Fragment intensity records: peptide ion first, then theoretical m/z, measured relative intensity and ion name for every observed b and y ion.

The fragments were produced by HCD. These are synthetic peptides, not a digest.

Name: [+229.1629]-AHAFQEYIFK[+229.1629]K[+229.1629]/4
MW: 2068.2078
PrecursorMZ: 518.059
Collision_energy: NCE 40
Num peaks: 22
219.637 67 b2(2+)
255.155 26 b3(2+)
301.207 40 b1
328.690 7 b4(2+)
367.270 13 y2(2+)
376.276 28 y1
386.255 4 y5(3+)
392.719 16 b5(2+)
438.266 100 b2
440.805 44 y3(2+)
457.240 7 b6(2+)
497.347 32 y4(2+)
509.303 70 b3
578.878 33 y5(2+)
643.400 25 y6(2+)
656.372 23 b4
707.429 9 y7(2+)
733.534 4 y2
780.963 3 y8(2+)
784.430 5 b5
880.602 8 y3
913.473 2 b6

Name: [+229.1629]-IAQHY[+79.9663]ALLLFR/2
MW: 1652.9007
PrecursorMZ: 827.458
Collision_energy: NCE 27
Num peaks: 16
175.119 62 y1
322.187 34 y2
343.254 100 b1
414.291 47 b2
435.271 46 y3
542.350 42 b3
548.355 11 y4
553.784 27 b7(2+)
610.326 22 b8(2+)
666.868 15 b9(2+)
732.477 15 y6
1106.560 21 b7
1112.565 21 y8
1219.644 20 b8
1240.624 14 y9
1311.661 37 y10

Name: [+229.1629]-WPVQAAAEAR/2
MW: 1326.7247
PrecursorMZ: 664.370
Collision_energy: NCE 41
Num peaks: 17
175.119 50 y1
246.156 72 y2
375.199 4 y3
416.250 48 b1
446.236 7 y4
513.302 4 b2
517.273 8 y5
588.310 12 y6
612.371 23 b3
716.369 14 y7
740.429 17 b4
811.466 11 b5
815.437 11 y8
882.503 9 b6
912.490 100 y9
953.541 5 b7
1082.583 3 b8

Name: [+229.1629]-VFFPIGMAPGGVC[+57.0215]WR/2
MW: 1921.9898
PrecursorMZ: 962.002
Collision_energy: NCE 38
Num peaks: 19
175.119 19 y1
329.239 91 b1
361.198 6 y2
476.307 100 b2
521.229 3 y3
623.375 60 b3
720.428 4 b4
831.393 28 y7
833.512 8 b5
890.534 16 b6
902.430 13 y8
1021.574 10 b7
1033.471 5 y9
1090.492 25 y10
1092.611 11 b8
1203.576 9 y11
1300.629 63 y12
1447.697 16 y13
1594.766 13 y14

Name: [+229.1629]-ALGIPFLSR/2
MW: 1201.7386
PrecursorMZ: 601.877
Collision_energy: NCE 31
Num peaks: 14
175.119 40 y1
262.151 5 y2
301.207 40 b1
375.235 2 y3
414.291 21 b2
471.313 27 b3
584.397 100 b4
619.356 39 y5
732.440 6 y6
789.462 34 y7
828.518 38 b6
902.546 39 y8
941.602 15 b7
1028.634 16 b8

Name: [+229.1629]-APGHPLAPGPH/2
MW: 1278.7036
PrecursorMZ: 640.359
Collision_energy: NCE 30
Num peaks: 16
156.077 5 y1
253.130 27 y2
301.207 24 b1
310.151 12 y3
401.742 4 b6(2+)
407.204 100 y4
437.261 10 b7(2+)
455.282 3 b3
478.241 15 y5
514.298 3 b9(2+)
592.340 30 b4
688.378 9 y7
689.393 15 b5
802.477 13 b6
873.514 29 b7
979.511 4 y10

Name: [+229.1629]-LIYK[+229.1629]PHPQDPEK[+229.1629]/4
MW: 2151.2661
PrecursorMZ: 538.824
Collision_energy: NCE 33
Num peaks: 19
301.689 10 y3(2+)
343.254 2 b1
376.276 8 y1
404.262 4 b6(3+)
436.613 1 b7(3+)
456.338 2 b2
471.758 36 y6(2+)
479.299 11 b8(3+)
488.833 22 b4(2+)
505.318 4 y2
511.965 3 y9(3+)
517.641 47 b9(3+)
537.360 3 b5(2+)
602.371 52 y3
605.889 100 b6(2+)
717.398 16 y4
775.958 8 b9(2+)
845.457 2 y5
942.509 1 y6

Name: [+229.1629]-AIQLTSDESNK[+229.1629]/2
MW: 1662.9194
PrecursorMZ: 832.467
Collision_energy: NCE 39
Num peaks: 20
301.207 100 b1
376.276 25 y1
414.291 54 b2
490.319 13 y2
542.350 62 b3
577.351 20 y3
655.434 18 b4
706.393 23 y4
756.482 8 b5
821.420 5 y5
843.514 2 b6
908.452 10 y6
958.541 11 b7
1009.500 11 y7
1087.583 3 b8
1122.584 5 y8
1174.615 1 b9
1250.643 2 y9
1288.658 1 b10
1363.727 2 y10

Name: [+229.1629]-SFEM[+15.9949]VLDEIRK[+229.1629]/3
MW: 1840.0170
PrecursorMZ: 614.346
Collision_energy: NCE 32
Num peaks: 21
266.692 2 y2(2+)
317.202 7 b1
323.234 71 y3(2+)
376.276 16 y1
387.755 100 y4(2+)
445.269 3 y5(2+)
464.271 5 b2
501.811 3 y6(2+)
551.345 7 y7(2+)
624.863 5 y8(2+)
645.461 1 y3
689.384 2 y9(2+)
733.382 4 b10(2+)
740.349 10 b4
762.918 5 y10(2+)
839.417 10 b5
889.530 3 y5
952.501 3 b6
1002.615 1 y6
1067.528 15 b7
1196.571 8 b8

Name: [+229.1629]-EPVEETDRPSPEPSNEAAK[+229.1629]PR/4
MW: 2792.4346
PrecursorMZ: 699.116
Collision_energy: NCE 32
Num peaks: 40
175.119 3 y1
272.172 11 y2
315.218 2 y3(2+)
350.737 3 y4(2+)
359.213 43 b1
386.256 55 y5(2+)
450.777 2 y6(2+)
475.595 2 y11(3+)
507.798 3 y7(2+)
536.956 4 y13(3+)
555.334 10 b3
588.990 69 y14(3+)
593.301 51 b8(2+)
599.841 73 y9(2+)
627.332 4 y15(3+)
661.015 44 y16(3+)
684.377 29 b4
685.344 16 b10(2+)
704.029 36 y17(3+)
712.888 27 y11(2+)
747.043 2 y18(3+)
756.404 8 y12(2+)
771.504 5 y5
798.391 81 b12(2+)
804.931 59 y13(2+)
812.417 100 y20(3+)
813.419 44 b5
841.431 34 b19(3+)
873.782 10 b20(3+)
882.981 3 y14(2+)
890.434 8 b14(2+)
914.467 3 b6
947.455 9 b15(2+)
1011.976 30 b16(2+)
1029.494 20 b7
1047.495 3 b17(2+)
1083.013 3 b18(2+)
1169.595 2 y19(2+)
1198.674 3 y9
1218.122 4 y20(2+)

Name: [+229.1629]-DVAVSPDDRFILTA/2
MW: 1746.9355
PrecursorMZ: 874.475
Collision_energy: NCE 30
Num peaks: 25
191.103 9 y2
304.187 3 y3
345.197 68 b1
417.271 2 y4
444.266 44 b2
515.303 55 b3
592.809 25 b9(2+)
614.371 61 b4
652.846 2 y12(2+)
666.343 10 b10(2+)
701.403 39 b5
720.440 46 y6
722.885 29 b11(2+)
779.427 44 b12(2+)
829.951 35 b13(2+)
835.467 100 y7
913.483 62 b7
950.494 1 y8
1028.510 19 b8
1047.547 18 y9
1134.579 23 y10
1233.647 12 y11
1304.684 16 y12
1403.753 15 y13
1444.763 2 b11

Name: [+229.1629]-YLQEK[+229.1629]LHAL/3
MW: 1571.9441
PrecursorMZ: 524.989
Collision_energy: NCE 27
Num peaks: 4
340.198 20 y3
560.842 40 b5(2+)
617.384 100 b6(2+)
685.913 20 b7(2+)